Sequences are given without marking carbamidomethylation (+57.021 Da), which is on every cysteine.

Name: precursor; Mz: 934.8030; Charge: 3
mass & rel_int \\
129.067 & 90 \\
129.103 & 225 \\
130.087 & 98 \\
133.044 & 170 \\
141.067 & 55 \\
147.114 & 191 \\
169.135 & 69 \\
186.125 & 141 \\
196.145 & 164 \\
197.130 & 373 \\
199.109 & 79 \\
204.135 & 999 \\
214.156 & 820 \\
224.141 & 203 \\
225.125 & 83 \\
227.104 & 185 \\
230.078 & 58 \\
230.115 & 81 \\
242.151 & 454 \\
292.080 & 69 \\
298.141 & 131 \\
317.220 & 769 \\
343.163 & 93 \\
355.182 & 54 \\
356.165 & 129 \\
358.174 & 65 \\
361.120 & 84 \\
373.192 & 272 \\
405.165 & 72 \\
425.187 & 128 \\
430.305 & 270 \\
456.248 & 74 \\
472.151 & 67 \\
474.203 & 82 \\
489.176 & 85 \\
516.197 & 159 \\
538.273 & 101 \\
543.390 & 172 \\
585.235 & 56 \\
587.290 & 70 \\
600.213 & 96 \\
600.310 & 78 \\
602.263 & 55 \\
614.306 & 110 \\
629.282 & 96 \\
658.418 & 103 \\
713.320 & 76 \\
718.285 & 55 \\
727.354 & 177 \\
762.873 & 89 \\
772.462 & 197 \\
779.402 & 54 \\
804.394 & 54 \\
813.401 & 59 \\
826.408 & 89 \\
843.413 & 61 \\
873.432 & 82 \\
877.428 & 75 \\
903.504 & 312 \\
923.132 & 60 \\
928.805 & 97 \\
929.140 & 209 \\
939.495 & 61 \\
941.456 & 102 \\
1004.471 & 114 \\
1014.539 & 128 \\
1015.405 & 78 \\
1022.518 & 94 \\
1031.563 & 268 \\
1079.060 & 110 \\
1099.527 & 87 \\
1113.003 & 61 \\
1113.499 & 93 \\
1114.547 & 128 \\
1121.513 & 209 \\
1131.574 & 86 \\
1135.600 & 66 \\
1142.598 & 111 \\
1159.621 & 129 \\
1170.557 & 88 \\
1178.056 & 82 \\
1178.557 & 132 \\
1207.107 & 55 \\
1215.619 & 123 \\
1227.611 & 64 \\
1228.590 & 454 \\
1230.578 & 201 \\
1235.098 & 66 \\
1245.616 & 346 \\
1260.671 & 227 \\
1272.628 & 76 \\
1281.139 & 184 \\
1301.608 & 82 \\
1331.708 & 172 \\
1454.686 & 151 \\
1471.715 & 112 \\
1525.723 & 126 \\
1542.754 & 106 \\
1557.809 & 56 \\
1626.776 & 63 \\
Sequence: QLMCLLTRDNPEATQQMNDLIIGK
ID confidence: 0.99
Modified residues: only the fixed ones
Monoisotopic mass: 2801.3874 Da
Precursor error: -0.1 ppm
Bonds covered: 19 of 23
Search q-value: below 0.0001
Ion assignments: 147.11 [y1], 204.14 [y2], 317.22 [y3], 430.31 [y4], 543.39 [y5], 658.42 [y6], 772.46 [y7], 903.50 [y8], 1031.56 [y9], 1159.62 [y10], 1260.67 [y11], 1331.71 [y12], 1557.81 [y14], 779.40 [y14^2], 1022.52 [y18^2], 1079.06 [y19^2], 1135.60 [y20^2], 1215.62 [y21^2], 1281.14 [y22^2], 242.15 [b2], 373.19 [b3], 1131.57 [b9], 1245.62 [b10], 1471.72 [b12], 1542.75 [b13], 129.10 [y1-H2O], 130.09 [y1-NH3], 186.13 [y2-H2O], 1014.54 [y9-NH3], 1142.60 [y10-NH3], 1207.11 [y21-NH3^2], 1272.63 [y22-NH3^2], 224.14 [b2-H2O], 225.13 [b2-NH3], 355.18 [b3-H2O], 356.17 [b3-NH3], 516.20 [b4-NH3], 629.28 [b5-NH3], 843.41 [b7-NH3], 1114.55 [b9-NH3], 1227.61 [b10-H2O], 1228.59 [b10-NH3], 614.31 [b10-H2O^2], 1454.69 [b12-NH3], 727.35 [b12-H2O^2], 1525.72 [b13-NH3], 762.87 [b13-H2O^2], 1626.78 [b14-NH3], 813.40 [b14-H2O^2], 877.43 [b15-H2O^2], 941.46 [b16-H2O^2], 1121.51 [b19-H2O^2], 1178.06 [b20-H2O^2], 1178.56 [b20-NH3^2], 1235.10 [b21-NH3^2], 214.16 [a2], 928.81 [p-H2O^3], 929.14 [p-NH3^3], 199.11 [internal-PE-CO], 227.10 [internal-PE], 230.08 [internal-DN], 230.12 [internal-TQ], 292.08 [internal-MC], 298.14 [internal-PEA], 343.16 [internal-NDL], 358.17 [internal-TQQ], 361.12 [internal-MND], 405.17 [internal-LMC], 456.25 [internal-NDLI], 474.20 [internal-MNDL], 489.18 [internal-QMND], 133.04 [C(cam) immonium]

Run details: The peptides result from digestion with trypsin. Tandem mass spectra were obtained on Orbitrap Exploris 480 by means of HCD fragmentation.